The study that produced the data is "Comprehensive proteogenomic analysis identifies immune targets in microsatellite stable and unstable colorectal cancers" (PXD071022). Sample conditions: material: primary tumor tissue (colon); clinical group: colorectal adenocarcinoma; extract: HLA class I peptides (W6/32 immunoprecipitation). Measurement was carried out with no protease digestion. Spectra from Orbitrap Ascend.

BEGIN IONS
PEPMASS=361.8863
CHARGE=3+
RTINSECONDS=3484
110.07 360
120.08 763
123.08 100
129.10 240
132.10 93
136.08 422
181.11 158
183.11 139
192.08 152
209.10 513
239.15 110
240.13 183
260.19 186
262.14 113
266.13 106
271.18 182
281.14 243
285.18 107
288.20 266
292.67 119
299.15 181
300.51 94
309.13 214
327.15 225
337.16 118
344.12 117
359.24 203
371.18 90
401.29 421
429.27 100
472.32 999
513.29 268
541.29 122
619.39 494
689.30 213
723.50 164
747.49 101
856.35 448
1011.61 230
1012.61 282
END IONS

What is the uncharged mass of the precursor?
The calculation (m/z − 1.00728) × 3 returns 1082.637 Da.

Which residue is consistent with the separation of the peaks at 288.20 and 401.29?
The residue mass of leucine or isoleucine (L/I) is 113.08, which matches the gap of 113.09.

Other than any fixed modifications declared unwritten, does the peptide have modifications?
None to report.

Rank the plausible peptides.
AHQKFALRL
Chance of being right: 99%
Also possible: none

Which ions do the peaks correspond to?
472.32 is y4 | 120.08 is imm(F) | 209.10 is b2 | 619.39 is y5 | 401.29 is y3 | 110.07 is imm(H) | 1012.61 is y8 | 288.20 is y2 | 271.18 is y2-NH3 | 181.11 is a2 | 541.29 is internal-HQKF | 337.16 is b3 | 266.13 is internal-HQ | 747.49 is y6 | 132.10 is y1

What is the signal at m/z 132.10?
The identity of the m/z 132.10 peak is y1: the last residue (L), charge 1+.